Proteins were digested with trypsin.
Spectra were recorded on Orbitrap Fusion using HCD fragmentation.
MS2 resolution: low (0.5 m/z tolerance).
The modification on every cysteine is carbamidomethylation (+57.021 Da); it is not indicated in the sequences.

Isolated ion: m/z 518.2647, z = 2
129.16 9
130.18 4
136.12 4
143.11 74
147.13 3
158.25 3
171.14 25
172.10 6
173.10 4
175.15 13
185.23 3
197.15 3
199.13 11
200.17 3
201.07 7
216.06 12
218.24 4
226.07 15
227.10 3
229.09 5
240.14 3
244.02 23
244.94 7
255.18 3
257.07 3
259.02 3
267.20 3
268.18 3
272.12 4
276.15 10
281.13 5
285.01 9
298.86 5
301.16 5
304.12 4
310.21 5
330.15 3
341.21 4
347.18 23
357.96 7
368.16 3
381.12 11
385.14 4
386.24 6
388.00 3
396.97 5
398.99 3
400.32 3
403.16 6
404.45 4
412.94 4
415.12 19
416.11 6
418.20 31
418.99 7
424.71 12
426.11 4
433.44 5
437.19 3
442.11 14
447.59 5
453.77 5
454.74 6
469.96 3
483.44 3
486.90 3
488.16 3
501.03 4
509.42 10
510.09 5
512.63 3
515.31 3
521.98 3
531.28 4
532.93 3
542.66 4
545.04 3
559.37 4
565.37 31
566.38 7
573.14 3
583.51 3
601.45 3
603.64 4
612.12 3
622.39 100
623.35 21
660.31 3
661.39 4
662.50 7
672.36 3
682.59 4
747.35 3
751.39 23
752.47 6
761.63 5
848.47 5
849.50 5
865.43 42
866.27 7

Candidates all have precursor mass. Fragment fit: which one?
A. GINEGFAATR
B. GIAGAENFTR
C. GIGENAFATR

A, namely GINEGFAATR. A count of matched b and y ions gives 11 for A, 6 for B and 9 for C.

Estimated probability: 99%
What each peak is: 622.39 is y(6) | 143.11 is a(2) | 865.43 is y(8) | 418.20 is y(4) | 565.37 is y(5) | 171.14 is b(2) | 751.39 is y(7) | 347.18 is y(3) | 623.35 is y(6) iso1 | 175.15 is y(1) | 276.15 is y(2) | 509.42 is precursor-H2O²⁺ | 866.27 is y(8) iso1 | 566.38 is y(5) iso1 | 386.24 is a(4) | 752.47 is y(7) iso1 | 268.18 is b(3)-NH3 | 267.20 is b(3)-H2O | 672.36 is b(7)-NH3 | 330.15 is y(3)-NH3